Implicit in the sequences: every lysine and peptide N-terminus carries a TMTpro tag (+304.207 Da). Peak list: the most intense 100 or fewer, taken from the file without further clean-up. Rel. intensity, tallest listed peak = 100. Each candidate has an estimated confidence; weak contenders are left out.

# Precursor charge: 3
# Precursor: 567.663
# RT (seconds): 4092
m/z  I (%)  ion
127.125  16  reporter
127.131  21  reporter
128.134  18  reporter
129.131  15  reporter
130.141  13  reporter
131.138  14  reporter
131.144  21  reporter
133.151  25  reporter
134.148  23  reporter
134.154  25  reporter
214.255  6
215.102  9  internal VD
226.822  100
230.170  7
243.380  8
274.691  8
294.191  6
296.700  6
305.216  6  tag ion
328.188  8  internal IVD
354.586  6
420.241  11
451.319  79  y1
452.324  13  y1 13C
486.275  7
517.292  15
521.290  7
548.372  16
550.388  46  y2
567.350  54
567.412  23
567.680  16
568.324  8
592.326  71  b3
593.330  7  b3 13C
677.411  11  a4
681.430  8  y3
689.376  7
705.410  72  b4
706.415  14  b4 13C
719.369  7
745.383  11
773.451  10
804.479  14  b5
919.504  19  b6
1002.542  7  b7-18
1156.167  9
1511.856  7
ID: GTEIVDTMVK
ID confidence: very high
Bonds covered: 7 of 9 | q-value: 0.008 | Protein's organism: Bdellovibrio bacteriovorus | Measured neutral mass: 1699.967 Da | Order taken from the database: G1-E3

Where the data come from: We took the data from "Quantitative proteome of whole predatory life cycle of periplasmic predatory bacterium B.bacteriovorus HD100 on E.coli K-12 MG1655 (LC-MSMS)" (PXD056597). Species: Bdellovibrio bacteriovorus HD100. Sample conditions: strain: HD100 and K-12 MG1655; material: cell pellet; genotype: wild type; medium: Ca/HEPES buffer. The peptides result from digestion with trypsin. MS instrument: Orbitrap Fusion Lumos.